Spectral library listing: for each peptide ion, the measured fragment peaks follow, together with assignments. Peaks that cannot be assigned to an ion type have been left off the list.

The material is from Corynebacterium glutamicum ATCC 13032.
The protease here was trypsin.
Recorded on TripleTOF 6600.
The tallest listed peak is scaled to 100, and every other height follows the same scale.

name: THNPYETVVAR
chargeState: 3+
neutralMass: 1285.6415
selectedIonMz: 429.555
peakList:
  136.076: 100  # Y immonium
  158.095: 15  # y1-NH3
  175.117: 29  # y1
  239.114: 33  # b2
  246.155: 12  # y2
  345.223: 22  # y3
  353.159: 16  # b3
  444.285: 9  # y4
  545.340: 12  # y5
Conf.: very high, 99%

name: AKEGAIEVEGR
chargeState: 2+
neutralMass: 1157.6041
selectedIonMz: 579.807
peakList:
  112.085: 11  # R-NH3 immonium
  158.093: 19  # y1-NH3
  175.121: 14  # y1
  187.072: 14  # int EG
  200.140: 11  # b2
  232.139: 54  # y2
  243.131: 27  # int IE
  286.138: 20  # int VEG
  311.174: 12  # b3-H2O
  343.173: 27  # y3-H2O
  571.299: 19  # prec-NH3++
  589.292: 41  # y5
  702.374: 13  # y6
  773.413: 27  # y7
  830.428: 69  # y8
  941.464: 38  # y9-H2O
  959.480: 100  # y9
Conf.: very high, 99%

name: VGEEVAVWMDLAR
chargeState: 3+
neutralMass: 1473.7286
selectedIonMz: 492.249
peakList:
  159.092: 100  # W immonium
  229.126: 36  # y2-NH3
  286.140: 12  # b3
  300.155: 20  # int EVA
  359.242: 29  # y3
  474.264: 24  # y4
  605.312: 33  # y5
  791.391: 41  # y6
  961.506: 8  # y8
Conf.: very high, 99%